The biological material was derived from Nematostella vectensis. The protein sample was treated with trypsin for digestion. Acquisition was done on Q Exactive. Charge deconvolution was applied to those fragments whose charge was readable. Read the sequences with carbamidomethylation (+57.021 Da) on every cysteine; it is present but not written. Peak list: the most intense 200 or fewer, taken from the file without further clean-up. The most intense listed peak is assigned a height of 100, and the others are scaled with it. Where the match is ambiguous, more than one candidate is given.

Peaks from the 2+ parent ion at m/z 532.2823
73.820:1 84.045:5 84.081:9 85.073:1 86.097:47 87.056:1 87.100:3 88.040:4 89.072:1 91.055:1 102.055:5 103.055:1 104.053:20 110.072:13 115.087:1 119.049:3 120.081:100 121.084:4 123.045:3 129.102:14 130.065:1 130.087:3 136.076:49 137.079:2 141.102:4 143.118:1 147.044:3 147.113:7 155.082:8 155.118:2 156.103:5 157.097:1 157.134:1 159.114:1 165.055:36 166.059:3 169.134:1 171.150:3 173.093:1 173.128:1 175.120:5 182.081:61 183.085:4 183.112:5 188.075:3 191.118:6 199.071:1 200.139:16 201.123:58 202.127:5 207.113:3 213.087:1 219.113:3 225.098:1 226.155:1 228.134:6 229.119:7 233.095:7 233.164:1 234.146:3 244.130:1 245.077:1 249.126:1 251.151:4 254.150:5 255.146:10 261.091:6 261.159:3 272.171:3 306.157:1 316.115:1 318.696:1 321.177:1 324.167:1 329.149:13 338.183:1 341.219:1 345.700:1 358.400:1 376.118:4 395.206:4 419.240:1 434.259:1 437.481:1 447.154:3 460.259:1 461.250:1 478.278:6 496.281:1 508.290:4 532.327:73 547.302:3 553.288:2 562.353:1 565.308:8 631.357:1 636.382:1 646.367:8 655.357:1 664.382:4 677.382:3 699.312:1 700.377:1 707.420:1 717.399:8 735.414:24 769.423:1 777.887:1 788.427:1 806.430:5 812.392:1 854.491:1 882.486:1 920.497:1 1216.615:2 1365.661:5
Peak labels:
y(1): 182.081
y(2): 329.149
b(2): 228.134
b(3): 341.219
b(4): 478.278
b(5): 565.308
b(6): 664.382
b(7): 735.414
b(8): 882.486
b(4)-NH3: 461.250
b(5)-H2O: 547.302
b(6)-H2O: 646.367
b(7)-H2O: 717.399
a(1): 87.056
a(2): 200.139
a(6): 636.382
a(7): 707.420
a(8): 854.491
AF-CO internal: 191.118
AF internal: 219.113
HS internal: 225.098
LH internal: 251.151
HSV-H2O internal: 306.157
HSV internal: 324.167
LHS internal: 338.183
HSVA internal: 395.206
imm(L/I): 86.097
imm(H): 110.072
imm(F): 120.081
imm(Y): 136.076
imm(L/I) iso1: 87.100
imm(F) iso1: 121.084
imm(Y) iso1: 137.079
y(1) iso1: 183.085
Best hit: NILHSVAFY 99%
Mods: none; Molecular formula: C51H74N12O13; Error: +0.2 ppm; Share of listed intensity explained: 51%; Organism: Nematostella vectensis; Observed mass: 1062.550 Da